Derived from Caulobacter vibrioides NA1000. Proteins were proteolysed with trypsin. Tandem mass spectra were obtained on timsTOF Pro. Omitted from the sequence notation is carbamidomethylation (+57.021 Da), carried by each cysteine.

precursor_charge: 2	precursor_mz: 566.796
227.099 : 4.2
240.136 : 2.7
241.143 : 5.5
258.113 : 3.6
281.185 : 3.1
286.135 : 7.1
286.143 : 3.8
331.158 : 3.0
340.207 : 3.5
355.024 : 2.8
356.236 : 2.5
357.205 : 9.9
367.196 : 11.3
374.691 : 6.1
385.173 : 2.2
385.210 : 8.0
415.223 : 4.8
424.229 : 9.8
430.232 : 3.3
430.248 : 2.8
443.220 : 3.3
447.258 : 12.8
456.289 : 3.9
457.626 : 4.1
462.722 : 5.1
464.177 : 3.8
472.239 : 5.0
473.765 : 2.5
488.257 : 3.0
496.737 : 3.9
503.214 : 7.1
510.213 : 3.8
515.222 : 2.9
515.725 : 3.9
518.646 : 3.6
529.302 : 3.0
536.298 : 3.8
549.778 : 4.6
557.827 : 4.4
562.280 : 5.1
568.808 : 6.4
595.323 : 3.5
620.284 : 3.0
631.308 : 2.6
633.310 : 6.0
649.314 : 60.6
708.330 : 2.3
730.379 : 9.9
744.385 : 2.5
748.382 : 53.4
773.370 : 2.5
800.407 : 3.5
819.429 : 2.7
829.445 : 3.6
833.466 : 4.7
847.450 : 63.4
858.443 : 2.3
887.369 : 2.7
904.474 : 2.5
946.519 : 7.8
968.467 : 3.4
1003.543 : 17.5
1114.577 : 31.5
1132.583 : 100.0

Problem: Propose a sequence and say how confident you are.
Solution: EGVVVSDKGDK (near certain, 99%)

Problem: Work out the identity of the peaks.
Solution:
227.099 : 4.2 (?)
240.136 : 2.7 (?)
241.143 : 5.5 (?)
258.113 : 3.6 (?)
281.185 : 3.1 (?)
286.135 : 7.1 (?)
286.143 : 3.8 (b3)
331.158 : 3.0 (int(SDK))
340.207 : 3.5 (?)
355.024 : 2.8 (?)
356.236 : 2.5 (?)
357.205 : 9.9 (?)
367.196 : 11.3 (b4-H2O)
374.691 : 6.1 (y7²⁺)
385.173 : 2.2 (?)
385.210 : 8.0 (b4)
415.223 : 4.8 (y8-H2O²⁺)
424.229 : 9.8 (y8²⁺)
430.232 : 3.3 (y4-NH3)
430.248 : 2.8 (?)
443.220 : 3.3 (?)
447.258 : 12.8 (y4)
456.289 : 3.9 (?)
457.626 : 4.1 (?)
462.722 : 5.1 (?)
464.177 : 3.8 (?)
472.239 : 5.0 (?)
473.765 : 2.5 (y9²⁺)
488.257 : 3.0 (?)
496.737 : 3.9 (?)
503.214 : 7.1 (?)
510.213 : 3.8 (?)
515.222 : 2.9 (?)
515.725 : 3.9 (?)
518.646 : 3.6 (?)
529.302 : 3.0 (?)
536.298 : 3.8 (?)
549.778 : 4.6 (?)
557.827 : 4.4 (?)
562.280 : 5.1 (y5)
568.808 : 6.4 (?)
595.323 : 3.5 (?)
620.284 : 3.0 (?)
631.308 : 2.6 (y6-H2O)
633.310 : 6.0 (?)
649.314 : 60.6 (y6)
708.330 : 2.3 (?)
730.379 : 9.9 (y7-H2O)
744.385 : 2.5 (?)
748.382 : 53.4 (y7)
773.370 : 2.5 (?)
800.407 : 3.5 (?)
819.429 : 2.7 (?)
829.445 : 3.6 (y8-H2O)
833.466 : 4.7 (?)
847.450 : 63.4 (y8)
858.443 : 2.3 (?)
887.369 : 2.7 (?)
904.474 : 2.5 (?)
946.519 : 7.8 (y9)
968.467 : 3.4 (b10-H2O)
1003.543 : 17.5 (y10)
1114.577 : 31.5 (?)
1132.583 : 100.0 (precursor)

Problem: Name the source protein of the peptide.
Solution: Small ribosomal subunit protein uS17 (rpsQ, B8H4E3), residues 7 to 17.